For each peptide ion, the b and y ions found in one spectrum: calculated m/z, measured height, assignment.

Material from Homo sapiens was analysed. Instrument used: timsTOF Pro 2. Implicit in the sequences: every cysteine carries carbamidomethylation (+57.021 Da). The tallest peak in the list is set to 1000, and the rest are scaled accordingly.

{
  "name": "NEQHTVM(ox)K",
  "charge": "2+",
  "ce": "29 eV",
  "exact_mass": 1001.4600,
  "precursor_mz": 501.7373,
  "peaks": [[393.217, 914, "y3"], [494.264, 1000, "y4"], [509.210, 914, "b4"], [610.258, 714, "b5"], [631.323, 743, "y5"], [709.326, 686, "b6"]]
}

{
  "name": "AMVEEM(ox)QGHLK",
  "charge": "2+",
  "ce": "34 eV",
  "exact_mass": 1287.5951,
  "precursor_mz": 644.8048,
  "peaks": [[203.085, 887, "b2"], [302.153, 226, "b3"], [454.277, 1000, "y4"], [582.336, 830, "y5"], [707.274, 585, "b6"], [729.371, 773, "y6"], [858.414, 472, "y7"], [987.456, 189, "y8"], [1086.525, 189, "y9"]]
}

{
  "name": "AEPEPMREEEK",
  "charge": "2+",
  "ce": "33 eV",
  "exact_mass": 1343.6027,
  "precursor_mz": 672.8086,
  "peaks": [[276.155, 479, "y2"], [427.182, 873, "b4"], [524.235, 817, "b5"], [534.241, 930, "y4"], [655.276, 817, "b6"], [690.342, 521, "y5"], [811.377, 338, "b7"], [821.382, 394, "y6"], [918.435, 1000, "y7"], [1047.478, 493, "y8"], [1069.462, 197, "b9"], [1144.530, 437, "y9"], [1198.505, 451, "b10"]]
}

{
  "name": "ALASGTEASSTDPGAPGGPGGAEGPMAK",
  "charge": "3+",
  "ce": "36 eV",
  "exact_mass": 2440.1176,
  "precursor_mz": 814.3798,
  "peaks": [[343.198, 844, "b4"], [446.243, 256, "y4"], [457.724, 678, "y10^2"], [486.234, 389, "y11^2"], [501.267, 578, "b6"], [503.265, 489, "y5"], [563.271, 1000, "y13^2"], [598.790, 600, "y14^2"], [630.309, 233, "b7"], [632.307, 400, "y6"], [675.827, 333, "y16^2"], [701.346, 478, "b8"], [733.341, 344, "y17^2"], [760.366, 511, "y8"], [788.378, 222, "b9"], [827.380, 233, "y19^2"], [875.411, 111, "b10"], [906.415, 633, "y21^2"], [914.440, 522, "y10"], [971.461, 122, "y11"], [1021.460, 278, "y23^2"], [1028.483, 133, "y12"], [1091.485, 111, "b12"], [1125.536, 422, "y13"]]
}

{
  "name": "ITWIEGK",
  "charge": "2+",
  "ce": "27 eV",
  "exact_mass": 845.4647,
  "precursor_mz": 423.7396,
  "peaks": [[204.134, 261, "y2"], [333.177, 1000, "y3"], [401.218, 364, "b3"], [446.261, 330, "y4"], [632.340, 523, "y5"], [733.388, 534, "y6"]]
}

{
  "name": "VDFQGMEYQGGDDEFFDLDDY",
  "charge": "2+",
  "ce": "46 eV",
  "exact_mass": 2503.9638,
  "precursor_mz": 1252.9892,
  "peaks": [[297.108, 269, "y2"], [362.171, 846, "b3"], [412.135, 192, "y3"], [490.230, 750, "b4"], [525.219, 423, "y4"], [547.251, 1000, "b5"], [640.246, 846, "y5"], [678.292, 481, "b6"], [787.314, 519, "y6"], [807.334, 500, "b7"], [934.383, 423, "y7"], [970.398, 981, "b8"], [1098.456, 885, "b9"], [1155.478, 250, "b10"], [1178.452, 673, "y9"]]
}

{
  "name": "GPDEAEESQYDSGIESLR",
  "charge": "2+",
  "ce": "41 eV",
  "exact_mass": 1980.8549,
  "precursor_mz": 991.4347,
  "peaks": [[375.235, 456, "y3"], [399.151, 1000, "b4"], [470.188, 842, "b5"], [504.278, 456, "y4"], [599.231, 737, "b6"], [617.362, 631, "y5"], [674.383, 631, "y6"], [728.273, 719, "b7"], [761.415, 860, "y7"], [815.305, 421, "b8"], [876.442, 193, "y8"], [943.364, 702, "b9"], [1039.505, 404, "y9"], [1167.564, 368, "y10"]]
}

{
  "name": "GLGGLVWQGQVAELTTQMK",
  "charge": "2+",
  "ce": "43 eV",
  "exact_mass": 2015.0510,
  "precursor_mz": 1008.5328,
  "peaks": [[285.156, 164, "b4"], [398.240, 902, "b5"], [406.212, 836, "y3"], [497.308, 738, "b6"], [507.260, 377, "y4"], [608.307, 344, "y5"], [683.388, 639, "b7"], [721.391, 902, "y6"], [811.446, 164, "b8"], [850.434, 803, "y7"], [868.468, 524, "b9"], [921.471, 1000, "y8"], [996.526, 344, "b10"], [1095.595, 344, "b11"], [1148.598, 164, "y10"], [1205.620, 344, "y11"], [1333.678, 656, "y12"]]
}

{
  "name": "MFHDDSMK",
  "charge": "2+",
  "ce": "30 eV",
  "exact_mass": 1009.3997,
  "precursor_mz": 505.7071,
  "peaks": [[278.153, 342, "y2"], [365.185, 205, "y3"], [416.175, 453, "b3"], [480.212, 786, "y4"], [531.202, 188, "b4"], [595.239, 487, "y5"], [646.229, 239, "b5"], [732.298, 1000, "y6"], [733.261, 179, "b6"], [879.367, 684, "y7"]]
}

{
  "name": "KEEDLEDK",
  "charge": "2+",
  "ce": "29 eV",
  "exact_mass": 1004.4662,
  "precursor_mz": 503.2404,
  "peaks": [[258.145, 49, "b2"], [262.140, 378, "y2"], [387.187, 151, "b3"], [391.182, 276, "y3"], [502.214, 336, "b4"], [504.266, 560, "y4"], [615.298, 258, "b5"], [619.293, 427, "y5"], [744.341, 291, "b6"], [748.336, 693, "y6"], [859.368, 430, "b7"], [877.379, 1000, "y7"]]
}

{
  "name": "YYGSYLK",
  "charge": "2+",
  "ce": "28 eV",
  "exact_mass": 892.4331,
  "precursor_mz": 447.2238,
  "peaks": [[260.197, 333, "y2"], [327.134, 74, "b2"], [384.155, 217, "b3"], [423.260, 353, "y3"], [471.187, 136, "b4"], [510.292, 133, "y4"], [567.314, 1000, "y5"], [730.377, 291, "y6"]]
}

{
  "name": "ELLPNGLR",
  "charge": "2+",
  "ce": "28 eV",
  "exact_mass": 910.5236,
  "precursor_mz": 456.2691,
  "peaks": [[243.134, 167, "b2"], [345.224, 181, "y3"], [356.218, 134, "b3"], [459.267, 265, "y4"], [556.320, 1000, "y5"], [669.404, 501, "y6"]]
}

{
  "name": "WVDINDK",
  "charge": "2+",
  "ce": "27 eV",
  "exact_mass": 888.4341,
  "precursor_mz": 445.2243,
  "peaks": [[262.140, 371, "y2"], [286.155, 167, "b2"], [376.183, 1000, "y3"], [401.182, 300, "b3"], [489.267, 424, "y4"], [604.294, 857, "y5"], [703.362, 586, "y6"], [743.336, 52, "b6"]]
}